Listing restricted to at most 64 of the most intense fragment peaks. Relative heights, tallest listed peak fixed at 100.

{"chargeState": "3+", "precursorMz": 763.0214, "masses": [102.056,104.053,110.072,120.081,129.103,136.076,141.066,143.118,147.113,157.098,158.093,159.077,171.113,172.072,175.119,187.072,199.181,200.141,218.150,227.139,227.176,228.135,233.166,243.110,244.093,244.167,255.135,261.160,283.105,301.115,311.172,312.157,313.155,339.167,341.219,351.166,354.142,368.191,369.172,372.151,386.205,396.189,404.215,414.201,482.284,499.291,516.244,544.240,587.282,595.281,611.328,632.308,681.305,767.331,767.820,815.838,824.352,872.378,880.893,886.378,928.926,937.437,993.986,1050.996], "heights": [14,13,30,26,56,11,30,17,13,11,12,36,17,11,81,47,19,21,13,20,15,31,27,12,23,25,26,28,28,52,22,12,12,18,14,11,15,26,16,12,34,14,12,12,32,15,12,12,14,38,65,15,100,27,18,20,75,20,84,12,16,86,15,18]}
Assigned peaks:
175.119: y1 +R
482.284: y4 +LGH
611.328: y5 +E
886.378: y7 +C(+57.02)D
595.281: y9 2+ +RF
681.305: y11 2+ +GD
767.331: y13 2+ +GD
824.352: y14 2+ +N
880.893: y15 2+ +L
937.437: y16 2+ +L
993.986: y17 2+ +I
1050.996: y19 2+ +GG
187.072: b2 +GE
244.093: b3 +G
301.115: b4 +G
414.201: b5 +I
158.093: y1-NH3
815.838: y14-NH3 2+
872.378: y15-NH3 2+
928.926: y16-NH3 2+
283.105: b4-H2O
396.189: b5-H2O
159.077: a2
386.205: a5
143.118: int. GI-CO
171.113: int. GI
172.072: int. NG
199.181: int. IL-CO
200.141: int. LN-CO
227.176: int. IL
228.135: int. LN
341.219: int. LLN
102.056: imm E
110.072: imm H
120.081: imm F
Likeliest peptide: GEGGILLNGDGDRFC(+57.02)DELGHR (prob. 99%)
PTMs: carbamidomethylation on C15
Calculated monoisotopic mass: 2286.0447 Da
Mass error: -1.0 ppm
Explained intensity: 69%
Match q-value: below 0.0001
Neutral mass: 2286.042 Da
Order taken from the database: G1-E2, G9-D10, G11-D12, R13-F14, C15-D16, L18-H20

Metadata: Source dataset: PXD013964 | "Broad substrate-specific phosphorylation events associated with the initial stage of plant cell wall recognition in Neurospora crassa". Taxonomy: Neurospora crassa. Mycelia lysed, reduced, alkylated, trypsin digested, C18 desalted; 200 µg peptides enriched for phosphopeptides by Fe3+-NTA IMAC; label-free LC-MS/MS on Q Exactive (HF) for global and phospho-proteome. The sample: strain: FGSC 2489; genotype: wild type; medium: Vogel's salts, pre-grown on 2% sucrose; treatment: cellobiose; dose: 0.5%; time: 2 minute. The sample was digested using trypsin.